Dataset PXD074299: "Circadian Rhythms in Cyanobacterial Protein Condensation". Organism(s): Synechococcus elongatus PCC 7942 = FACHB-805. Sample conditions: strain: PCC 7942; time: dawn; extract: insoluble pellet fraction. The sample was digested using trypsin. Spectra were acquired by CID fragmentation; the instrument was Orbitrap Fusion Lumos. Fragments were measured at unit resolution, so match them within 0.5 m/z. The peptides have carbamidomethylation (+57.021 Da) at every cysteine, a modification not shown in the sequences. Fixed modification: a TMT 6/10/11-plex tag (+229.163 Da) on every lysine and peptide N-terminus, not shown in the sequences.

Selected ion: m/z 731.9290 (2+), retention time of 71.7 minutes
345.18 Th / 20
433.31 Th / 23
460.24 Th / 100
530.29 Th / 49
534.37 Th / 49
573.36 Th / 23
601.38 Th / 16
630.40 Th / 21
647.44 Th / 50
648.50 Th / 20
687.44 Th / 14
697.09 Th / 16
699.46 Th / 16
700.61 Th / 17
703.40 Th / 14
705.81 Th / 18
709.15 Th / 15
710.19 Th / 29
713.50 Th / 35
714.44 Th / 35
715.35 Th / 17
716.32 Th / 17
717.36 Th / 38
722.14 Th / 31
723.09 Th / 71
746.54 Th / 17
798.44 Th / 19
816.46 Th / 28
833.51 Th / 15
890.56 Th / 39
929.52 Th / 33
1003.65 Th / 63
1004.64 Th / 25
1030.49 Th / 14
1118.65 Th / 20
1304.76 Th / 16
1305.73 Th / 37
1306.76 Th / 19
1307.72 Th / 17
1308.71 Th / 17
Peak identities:
345.18: b1
433.31: y2
460.24: b2
534.37: y3
573.36: b3
630.40: b4 or y4-NH3
647.44: y4
648.50: y4 isotope
699.46: b5-H2O
717.36: b5
723.09: precursor-H2O++
746.54: y5
798.44: b6-H2O
816.46: b6
833.51: y6
890.56: y7
929.52: b7
1003.65: y8
1004.64: y8 isotope
1030.49: b8
1118.65: y9
Likeliest peptide: DDLGSVITGK
Conf.: 0.99
Modified residues: only the fixed ones
Chemical formula: C58[13C]8H113N13[15N]2O21
Explained intensity: 62%
Protein: Ribonuclease II (Synpcc7942_1546, Q31MZ3)
Taxon: Synechococcus elongatus
Order not fixed by the main ion series: G9-K10